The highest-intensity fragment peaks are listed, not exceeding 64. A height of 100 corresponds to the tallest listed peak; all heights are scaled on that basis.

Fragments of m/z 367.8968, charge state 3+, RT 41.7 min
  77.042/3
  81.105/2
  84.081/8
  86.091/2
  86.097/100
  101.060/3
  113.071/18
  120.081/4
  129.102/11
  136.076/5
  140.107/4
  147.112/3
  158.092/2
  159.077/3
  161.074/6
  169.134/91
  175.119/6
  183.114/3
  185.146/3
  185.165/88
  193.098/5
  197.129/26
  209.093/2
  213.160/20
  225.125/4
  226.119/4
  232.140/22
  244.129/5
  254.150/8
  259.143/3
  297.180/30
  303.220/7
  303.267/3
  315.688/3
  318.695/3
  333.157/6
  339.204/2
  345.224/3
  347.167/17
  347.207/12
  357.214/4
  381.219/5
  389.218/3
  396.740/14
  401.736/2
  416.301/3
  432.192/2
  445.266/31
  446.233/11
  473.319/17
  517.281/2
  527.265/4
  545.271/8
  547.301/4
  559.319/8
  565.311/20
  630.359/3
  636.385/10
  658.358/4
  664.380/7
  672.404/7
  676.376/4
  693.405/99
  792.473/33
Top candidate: LVPVGYGIRK
Confidence: 99%
Modified residues: none
Formula: C52H88N14O12
Theoretical neutral mass: 1100.6706 Da
Bond coverage: 7 of 9
Protein's organism: Homo sapiens
Observed mass: 1100.669 Da
Residues whose order the peaks leave open: L1-V2, I8-R9
Fragment assignments:
  77.042/3 <n/a>
  81.105/2 <n/a>
  84.081/8 <immonium K-NH3>
  86.091/2 <n/a>
  86.097/100 <immonium L/I>
  101.060/3 <n/a>
  113.071/18 <n/a>
  120.081/4 <n/a>
  129.102/11 <y1-H2O>
  136.076/5 <immonium Y>
  140.107/4 <n/a>
  147.112/3 <y1>
  158.092/2 <n/a>
  159.077/3 <n/a>
  161.074/6 <n/a>
  169.134/91 <VP-CO internal>
  175.119/6 <n/a>
  183.114/3 <n/a>
  185.146/3 <n/a>
  185.165/88 <a2>
  193.098/5 <n/a>
  197.129/26 <VP internal>
  209.093/2 <n/a>
  213.160/20 <b2>
  225.125/4 <n/a>
  226.119/4 <n/a>
  232.140/22 <n/a>
  244.129/5 <n/a>
  254.150/8 <PVG internal>
  259.143/3 <n/a>
  297.180/30 <y8+++>
  303.220/7 <n/a>
  303.267/3 <n/a>
  315.688/3 <n/a>
  318.695/3 <y5++>
  333.157/6 <n/a>
  339.204/2 <n/a>
  345.224/3 <n/a>
  347.167/17 <n/a>
  347.207/12 <y6++>
  357.214/4 <n/a>
  381.219/5 <n/a>
  389.218/3 <n/a>
  396.740/14 <y7++>
  401.736/2 <n/a>
  416.301/3 <y3>
  432.192/2 <n/a>
  445.266/31 <y8++>
  446.233/11 <n/a>
  473.319/17 <y4>
  517.281/2 <n/a>
  527.265/4 <n/a>
  545.271/8 <n/a>
  547.301/4 <n/a>
  559.319/8 <n/a>
  565.311/20 <n/a>
  630.359/3 <n/a>
  636.385/10 <y5>
  658.358/4 <n/a>
  664.380/7 <n/a>
  672.404/7 <n/a>
  676.376/4 <y6-NH3>
  693.405/99 <y6>
  792.473/33 <y7>

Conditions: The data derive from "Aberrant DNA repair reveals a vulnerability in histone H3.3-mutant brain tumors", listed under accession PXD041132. The sample was taken from Homo sapiens. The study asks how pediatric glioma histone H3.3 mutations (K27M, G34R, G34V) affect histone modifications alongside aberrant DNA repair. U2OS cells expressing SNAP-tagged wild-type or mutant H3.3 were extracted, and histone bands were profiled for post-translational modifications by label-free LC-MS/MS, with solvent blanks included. Experimental condition: strain: U2OS; material: cells (histone gel bands from total extract). Cleavage enzyme: trypsin. Run on Q Exactive HF, fragmented with HCD.